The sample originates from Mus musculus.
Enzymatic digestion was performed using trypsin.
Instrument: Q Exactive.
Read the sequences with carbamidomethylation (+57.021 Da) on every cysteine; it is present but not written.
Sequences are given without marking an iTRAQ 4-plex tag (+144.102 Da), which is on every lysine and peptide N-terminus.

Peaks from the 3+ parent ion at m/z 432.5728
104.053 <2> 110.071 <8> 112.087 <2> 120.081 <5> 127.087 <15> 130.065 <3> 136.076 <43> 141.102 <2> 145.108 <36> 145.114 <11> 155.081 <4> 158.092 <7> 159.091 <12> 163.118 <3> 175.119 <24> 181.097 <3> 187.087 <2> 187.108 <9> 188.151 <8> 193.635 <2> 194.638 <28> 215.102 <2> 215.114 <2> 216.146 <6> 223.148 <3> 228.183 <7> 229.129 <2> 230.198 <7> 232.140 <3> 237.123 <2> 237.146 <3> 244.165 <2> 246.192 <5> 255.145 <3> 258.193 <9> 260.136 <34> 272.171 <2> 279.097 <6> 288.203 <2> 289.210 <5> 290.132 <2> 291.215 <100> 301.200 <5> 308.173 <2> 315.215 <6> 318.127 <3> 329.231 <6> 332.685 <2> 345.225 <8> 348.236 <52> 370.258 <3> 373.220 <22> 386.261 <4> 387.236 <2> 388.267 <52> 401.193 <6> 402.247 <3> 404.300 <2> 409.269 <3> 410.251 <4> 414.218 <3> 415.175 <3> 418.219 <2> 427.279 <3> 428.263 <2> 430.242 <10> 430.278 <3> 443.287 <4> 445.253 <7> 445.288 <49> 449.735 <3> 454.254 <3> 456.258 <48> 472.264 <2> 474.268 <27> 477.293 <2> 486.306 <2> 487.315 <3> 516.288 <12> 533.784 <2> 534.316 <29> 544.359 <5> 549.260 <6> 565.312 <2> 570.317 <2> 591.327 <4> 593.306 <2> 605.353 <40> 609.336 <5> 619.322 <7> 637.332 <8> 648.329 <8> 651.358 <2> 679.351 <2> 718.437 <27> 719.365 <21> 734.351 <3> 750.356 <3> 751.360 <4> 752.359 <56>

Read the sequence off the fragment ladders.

A precursor at m/z 432.5728 with charge 3+ means a neutral mass of 1294.697 Da.

y-ion series, C-terminus onward, starting at 19.018 (water plus a proton):
y1 291.215: +272.197 = K(+144.10)
y2 388.267: +97.052 = P
y3 445.288: +57.021 = G
y4 544.359: +99.071 = V
From: last y ion; to: whole peptide (MH+); difference: 751.34 = a stretch of undetermined residues

Reading from the N-terminal end, the b series starts at a proton (1.007):
b1 260.136: +259.129 = D with the terminal +144.10
b2 373.220: +113.084 = L/I
b3 474.268: +101.048 = T
b4 637.332: +163.064 = Y
b5 752.359: +115.027 = D

The matching peptide is DLTYDVGPK; 1294.701 Da is its calculated mass. The steps do not tell L from I, so the letters chosen there are not shown by the ladders.

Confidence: very high, 99%
What each peak is:
* 127.087 = int. GP-CO
* 136.076 = imm(Y)
* 145.108 = whole tag
* 155.081 = int. GP
* 187.108 = int. DV-CO
* 194.638 = y2^2
* 215.102 = int. DV
* 223.148 = y3^2
* 232.140 = a1
* 260.136 = b1
* 279.097 = int. YD
* 291.215 = y1
* 345.225 = a2
* 370.258 = y2-H2O
* 373.220 = b2
* 388.267 = y2
* 427.279 = y3-H2O
* 428.263 = y3-NH3
* 445.288 = y3
* 456.258 = b3-H2O
* 474.268 = b3
* 544.359 = y4
* 609.336 = a4
* 619.322 = b4-H2O
* 637.332 = b4
* 734.351 = b5-H2O
* 752.359 = b5